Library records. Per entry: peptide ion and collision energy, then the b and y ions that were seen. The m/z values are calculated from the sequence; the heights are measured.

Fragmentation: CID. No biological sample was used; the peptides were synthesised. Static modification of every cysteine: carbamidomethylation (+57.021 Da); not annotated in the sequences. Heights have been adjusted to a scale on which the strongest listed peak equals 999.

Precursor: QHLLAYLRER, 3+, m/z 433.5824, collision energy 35
MZ = 175.12 | ab = 43 | ion = y1; MZ = 246.65 | ab = 3 | ion = b4^2; MZ = 266.12 | ab = 37 | ion = b2; MZ = 282.17 | ab = 10 | ion = b5^2; MZ = 287.18 | ab = 34 | ion = y4^2; MZ = 304.16 | ab = 20 | ion = y2; MZ = 368.71 | ab = 189 | ion = y5^2; MZ = 379.21 | ab = 15 | ion = b3; MZ = 404.23 | ab = 466 | ion = y6^2; MZ = 420.24 | ab = 67 | ion = b7^2
MZ = 460.26 | ab = 3 | ion = y3; MZ = 460.77 | ab = 611 | ion = y7^2; MZ = 498.29 | ab = 8 | ion = b8^2; MZ = 517.31 | ab = 999 | ion = y8^2; MZ = 562.81 | ab = 18 | ion = b9^2; MZ = 563.33 | ab = 18 | ion = b5; MZ = 573.35 | ab = 5 | ion = y4; MZ = 585.84 | ab = 30 | ion = y9^2; MZ = 726.39 | ab = 4 | ion = b6; MZ = 736.41 | ab = 5 | ion = y5

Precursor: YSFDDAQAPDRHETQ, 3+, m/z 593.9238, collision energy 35
MZ = 248.12 | ab = 12 | ion = y2; MZ = 251.10 | ab = 79 | ion = b2; MZ = 377.17 | ab = 7 | ion = y3; MZ = 393.18 | ab = 3 | ion = y6^2; MZ = 398.17 | ab = 9 | ion = b3; MZ = 441.71 | ab = 50 | ion = y7^2; MZ = 477.23 | ab = 57 | ion = y8^2; MZ = 513.20 | ab = 56 | ion = b4; MZ = 514.23 | ab = 26 | ion = y4; MZ = 541.25 | ab = 46 | ion = y9^2
MZ = 628.22 | ab = 42 | ion = b5; MZ = 634.29 | ab = 172 | ion = y11^2; MZ = 670.33 | ab = 31 | ion = y5; MZ = 691.80 | ab = 506 | ion = y12^2; MZ = 699.26 | ab = 11 | ion = b6; MZ = 702.30 | ab = 23 | ion = b12^2; MZ = 765.33 | ab = 999 | ion = y13^2; MZ = 766.82 | ab = 191 | ion = b13^2; MZ = 785.35 | ab = 18 | ion = y6; MZ = 808.85 | ab = 500 | ion = y14^2
MZ = 817.35 | ab = 144 | ion = b14^2; MZ = 827.32 | ab = 13 | ion = b7; MZ = 882.41 | ab = 37 | ion = y7; MZ = 898.36 | ab = 9 | ion = b8; MZ = 953.44 | ab = 10 | ion = y8; MZ = 1081.50 | ab = 2 | ion = y9; MZ = 1110.44 | ab = 2 | ion = b10; MZ = 1152.54 | ab = 1 | ion = y10; MZ = 1267.57 | ab = 1 | ion = y11

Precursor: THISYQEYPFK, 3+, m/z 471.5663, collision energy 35
MZ = 147.11 | ab = 24 | ion = y1; MZ = 196.12 | ab = 19 | ion = y3^2; MZ = 220.12 | ab = 8 | ion = b4^2; MZ = 239.11 | ab = 46 | ion = b2; MZ = 277.65 | ab = 100 | ion = y4^2; MZ = 294.18 | ab = 39 | ion = y2; MZ = 301.65 | ab = 89 | ion = b5^2; MZ = 342.17 | ab = 85 | ion = y5^2; MZ = 352.20 | ab = 219 | ion = b3; MZ = 365.68 | ab = 755 | ion = b6^2
MZ = 391.23 | ab = 601 | ion = y3; MZ = 406.20 | ab = 435 | ion = y6^2; MZ = 430.20 | ab = 692 | ion = b7^2; MZ = 439.23 | ab = 126 | ion = b4; MZ = 487.73 | ab = 33 | ion = y7^2; MZ = 511.73 | ab = 378 | ion = b8^2; MZ = 531.25 | ab = 62 | ion = y8^2; MZ = 554.30 | ab = 551 | ion = y4; MZ = 587.79 | ab = 42 | ion = y9^2; MZ = 602.29 | ab = 440 | ion = b5
MZ = 633.79 | ab = 313 | ion = b10^2; MZ = 656.32 | ab = 52 | ion = y10^2; MZ = 683.34 | ab = 999 | ion = y5; MZ = 730.35 | ab = 116 | ion = b6; MZ = 811.40 | ab = 96 | ion = y6; MZ = 859.39 | ab = 86 | ion = b7; MZ = 974.46 | ab = 1 | ion = y7; MZ = 1022.46 | ab = 7 | ion = b8

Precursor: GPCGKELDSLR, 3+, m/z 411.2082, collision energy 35
MZ = 144.61 | ab = 1 | ion = y2^2; MZ = 155.08 | ab = 79 | ion = b2; MZ = 175.12 | ab = 26 | ion = y1; MZ = 188.12 | ab = 6 | ion = y3^2; MZ = 245.63 | ab = 14 | ion = y4^2; MZ = 250.62 | ab = 8 | ion = b5^2; MZ = 288.20 | ab = 48 | ion = y2; MZ = 302.18 | ab = 29 | ion = y5^2; MZ = 315.11 | ab = 181 | ion = b3; MZ = 315.14 | ab = 181 | ion = b6^2
MZ = 371.68 | ab = 150 | ion = b7^2; MZ = 372.13 | ab = 60 | ion = b4; MZ = 375.24 | ab = 255 | ion = y3; MZ = 429.19 | ab = 104 | ion = b8^2; MZ = 430.75 | ab = 28 | ion = y7^2; MZ = 459.26 | ab = 578 | ion = y8^2; MZ = 472.71 | ab = 16 | ion = b9^2; MZ = 490.26 | ab = 361 | ion = y4; MZ = 500.23 | ab = 122 | ion = b5; MZ = 529.25 | ab = 3 | ion = b10^2
MZ = 539.27 | ab = 999 | ion = y9^2; MZ = 603.35 | ab = 48 | ion = y5; MZ = 629.27 | ab = 49 | ion = b6; MZ = 732.39 | ab = 27 | ion = y6; MZ = 742.36 | ab = 20 | ion = b7; MZ = 857.38 | ab = 4 | ion = b8; MZ = 860.48 | ab = 2 | ion = y7; MZ = 944.41 | ab = 1 | ion = b9

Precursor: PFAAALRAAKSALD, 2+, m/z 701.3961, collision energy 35
MZ = 245.13 | ab = 159 | ion = b2; MZ = 247.13 | ab = 81 | ion = y2; MZ = 316.17 | ab = 205 | ion = b3; MZ = 318.17 | ab = 126 | ion = y3; MZ = 338.19 | ab = 7 | ion = y7^2; MZ = 364.22 | ab = 11 | ion = b7^2; MZ = 387.20 | ab = 129 | ion = b4; MZ = 399.73 | ab = 20 | ion = b8^2; MZ = 405.20 | ab = 59 | ion = y4; MZ = 416.24 | ab = 26 | ion = y8^2
MZ = 435.25 | ab = 40 | ion = b9^2; MZ = 458.24 | ab = 126 | ion = b5; MZ = 499.30 | ab = 218 | ion = b10^2; MZ = 508.30 | ab = 55 | ion = y10^2; MZ = 533.29 | ab = 267 | ion = y5; MZ = 542.82 | ab = 338 | ion = b11^2; MZ = 571.32 | ab = 131 | ion = b6; MZ = 578.34 | ab = 526 | ion = b12^2; MZ = 579.34 | ab = 226 | ion = y12^2; MZ = 604.33 | ab = 105 | ion = y6
MZ = 634.88 | ab = 999 | ion = b13^2; MZ = 652.87 | ab = 165 | ion = y13^2; MZ = 675.37 | ab = 146 | ion = y7; MZ = 727.42 | ab = 247 | ion = b7; MZ = 798.46 | ab = 153 | ion = b8; MZ = 831.47 | ab = 120 | ion = y8; MZ = 869.50 | ab = 943 | ion = b9; MZ = 944.55 | ab = 150 | ion = y9; MZ = 997.59 | ab = 626 | ion = b10; MZ = 1015.59 | ab = 137 | ion = y10
MZ = 1084.63 | ab = 292 | ion = b11; MZ = 1086.63 | ab = 109 | ion = y11; MZ = 1155.66 | ab = 41 | ion = b12; MZ = 1157.66 | ab = 138 | ion = y12; MZ = 1268.75 | ab = 4 | ion = b13; MZ = 1304.73 | ab = 15 | ion = y13

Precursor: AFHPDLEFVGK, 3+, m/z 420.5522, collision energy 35
MZ = 147.11 | ab = 16 | ion = y1; MZ = 152.10 | ab = 5 | ion = y3^2; MZ = 204.13 | ab = 189 | ion = y2; MZ = 219.11 | ab = 52 | ion = b2; MZ = 225.64 | ab = 205 | ion = y4^2; MZ = 227.12 | ab = 3 | ion = b4^2; MZ = 284.63 | ab = 75 | ion = b5^2; MZ = 290.16 | ab = 24 | ion = y5^2; MZ = 303.20 | ab = 298 | ion = y3; MZ = 341.17 | ab = 131 | ion = b6^2
MZ = 346.70 | ab = 28 | ion = y6^2; MZ = 356.17 | ab = 111 | ion = b3; MZ = 404.22 | ab = 3 | ion = y7^2; MZ = 405.69 | ab = 818 | ion = b7^2; MZ = 450.27 | ab = 999 | ion = y4; MZ = 452.74 | ab = 195 | ion = y8^2; MZ = 453.22 | ab = 106 | ion = b4; MZ = 479.23 | ab = 125 | ion = b8^2; MZ = 521.27 | ab = 173 | ion = y9^2; MZ = 528.76 | ab = 65 | ion = b9^2
MZ = 557.27 | ab = 11 | ion = b10^2; MZ = 568.25 | ab = 131 | ion = b5; MZ = 579.31 | ab = 232 | ion = y5; MZ = 594.81 | ab = 279 | ion = y10^2; MZ = 681.34 | ab = 284 | ion = b6; MZ = 692.40 | ab = 22 | ion = y6; MZ = 807.42 | ab = 2 | ion = y7; MZ = 810.38 | ab = 191 | ion = b7; MZ = 904.48 | ab = 17 | ion = y8; MZ = 957.45 | ab = 43 | ion = b8

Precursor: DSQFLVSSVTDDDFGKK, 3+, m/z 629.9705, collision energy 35
MZ = 203.07 | ab = 18 | ion = b2; MZ = 240.15 | ab = 3 | ion = y4^2; MZ = 275.21 | ab = 1 | ion = y2; MZ = 297.67 | ab = 3 | ion = y5^2; MZ = 331.12 | ab = 27 | ion = b3; MZ = 332.23 | ab = 9 | ion = y3; MZ = 355.18 | ab = 7 | ion = y6^2; MZ = 412.69 | ab = 4 | ion = y7^2; MZ = 463.22 | ab = 8 | ion = y8^2; MZ = 478.19 | ab = 54 | ion = b4
MZ = 479.30 | ab = 21 | ion = y4; MZ = 556.27 | ab = 2 | ion = y10^2; MZ = 591.28 | ab = 67 | ion = b5; MZ = 594.32 | ab = 11 | ion = y5; MZ = 599.78 | ab = 149 | ion = y11^2; MZ = 649.32 | ab = 352 | ion = y12^2; MZ = 690.35 | ab = 19 | ion = b6; MZ = 705.86 | ab = 483 | ion = y13^2; MZ = 709.35 | ab = 9 | ion = y6; MZ = 777.38 | ab = 5 | ion = b7
MZ = 779.39 | ab = 999 | ion = y14^2; MZ = 824.38 | ab = 11 | ion = y7; MZ = 843.42 | ab = 315 | ion = y15^2; MZ = 864.41 | ab = 4 | ion = b8; MZ = 886.94 | ab = 8 | ion = y16^2; MZ = 925.43 | ab = 11 | ion = y8; MZ = 963.48 | ab = 1 | ion = b9; MZ = 1024.49 | ab = 1 | ion = y9; MZ = 1064.53 | ab = 1 | ion = b10; MZ = 1111.53 | ab = 1 | ion = y10
MZ = 1179.55 | ab = 1 | ion = b11; MZ = 1198.56 | ab = 1 | ion = y11; MZ = 1294.58 | ab = 1 | ion = b12; MZ = 1409.61 | ab = 1 | ion = b13; MZ = 1410.71 | ab = 1 | ion = y13

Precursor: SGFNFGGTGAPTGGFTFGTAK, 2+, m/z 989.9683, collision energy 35
MZ = 292.13 | ab = 3 | ion = b3; MZ = 319.20 | ab = 5 | ion = y3; MZ = 376.22 | ab = 26 | ion = y4; MZ = 406.17 | ab = 12 | ion = b4; MZ = 523.29 | ab = 32 | ion = y5; MZ = 542.28 | ab = 1 | ion = y11^2; MZ = 553.24 | ab = 49 | ion = b5; MZ = 606.31 | ab = 4 | ion = y13^2; MZ = 610.26 | ab = 10 | ion = b6; MZ = 624.34 | ab = 60 | ion = y6
MZ = 667.28 | ab = 11 | ion = b7; MZ = 685.34 | ab = 1 | ion = y15^2; MZ = 713.85 | ab = 4 | ion = y16^2; MZ = 768.33 | ab = 31 | ion = b8; MZ = 771.40 | ab = 19 | ion = y7; MZ = 787.39 | ab = 23 | ion = y17^2; MZ = 825.35 | ab = 19 | ion = b9; MZ = 828.43 | ab = 33 | ion = y8; MZ = 844.41 | ab = 47 | ion = y18^2; MZ = 885.45 | ab = 83 | ion = y9
MZ = 896.39 | ab = 148 | ion = b10; MZ = 946.45 | ab = 2 | ion = y20^2; MZ = 1083.55 | ab = 999 | ion = y11; MZ = 1094.49 | ab = 16 | ion = b12; MZ = 1151.51 | ab = 7 | ion = b13; MZ = 1154.58 | ab = 99 | ion = y12; MZ = 1208.53 | ab = 3 | ion = b14; MZ = 1211.61 | ab = 208 | ion = y13; MZ = 1312.65 | ab = 86 | ion = y14; MZ = 1355.60 | ab = 24 | ion = b15
MZ = 1369.67 | ab = 82 | ion = y15; MZ = 1426.70 | ab = 194 | ion = y16; MZ = 1456.65 | ab = 18 | ion = b16; MZ = 1573.76 | ab = 39 | ion = y17; MZ = 1603.72 | ab = 25 | ion = b17; MZ = 1687.81 | ab = 2 | ion = y18; MZ = 1761.79 | ab = 12 | ion = b19; MZ = 1832.82 | ab = 17 | ion = b20; MZ = 1834.88 | ab = 1 | ion = y19

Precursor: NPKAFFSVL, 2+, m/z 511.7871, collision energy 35
MZ = 206.12 | ab = 1 | ion = b4^2; MZ = 212.10 | ab = 12 | ion = b2; MZ = 231.17 | ab = 108 | ion = y2; MZ = 318.20 | ab = 63 | ion = y3; MZ = 340.20 | ab = 26 | ion = b3; MZ = 353.19 | ab = 6 | ion = b6^2; MZ = 396.71 | ab = 104 | ion = b7^2; MZ = 406.24 | ab = 1 | ion = y7^2; MZ = 411.24 | ab = 52 | ion = b4; MZ = 446.24 | ab = 999 | ion = b8^2
MZ = 454.77 | ab = 95 | ion = y8^2; MZ = 465.27 | ab = 127 | ion = y4; MZ = 558.30 | ab = 148 | ion = b5; MZ = 612.34 | ab = 44 | ion = y5; MZ = 683.38 | ab = 20 | ion = y6; MZ = 705.37 | ab = 194 | ion = b6; MZ = 792.40 | ab = 400 | ion = b7; MZ = 811.47 | ab = 30 | ion = y7; MZ = 891.47 | ab = 559 | ion = b8; MZ = 908.52 | ab = 3 | ion = y8

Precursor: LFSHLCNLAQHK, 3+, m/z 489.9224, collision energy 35
MZ = 147.11 | ab = 8 | ion = y1; MZ = 242.14 | ab = 12 | ion = y4^2; MZ = 261.16 | ab = 77 | ion = b2; MZ = 284.17 | ab = 21 | ion = y2; MZ = 298.68 | ab = 14 | ion = y5^2; MZ = 348.19 | ab = 15 | ion = b3; MZ = 355.70 | ab = 18 | ion = y6^2; MZ = 379.69 | ab = 14 | ion = b6^2; MZ = 412.23 | ab = 49 | ion = y3; MZ = 435.72 | ab = 35 | ion = y7^2
MZ = 436.71 | ab = 57 | ion = b7^2; MZ = 483.27 | ab = 270 | ion = y4; MZ = 485.25 | ab = 12 | ion = b4; MZ = 493.25 | ab = 1 | ion = b8^2; MZ = 528.77 | ab = 15 | ion = b9^2; MZ = 560.79 | ab = 133 | ion = y9^2; MZ = 592.80 | ab = 5 | ion = b10^2; MZ = 596.35 | ab = 83 | ion = y5; MZ = 598.33 | ab = 18 | ion = b5; MZ = 604.30 | ab = 999 | ion = y10^2
MZ = 661.33 | ab = 58 | ion = b11^2; MZ = 677.84 | ab = 525 | ion = y11^2; MZ = 710.39 | ab = 40 | ion = y6; MZ = 758.37 | ab = 16 | ion = b6; MZ = 870.43 | ab = 19 | ion = y7; MZ = 872.41 | ab = 68 | ion = b7; MZ = 983.51 | ab = 21 | ion = y8; MZ = 985.49 | ab = 9 | ion = b8; MZ = 1056.53 | ab = 3 | ion = b9; MZ = 1184.59 | ab = 6 | ion = b10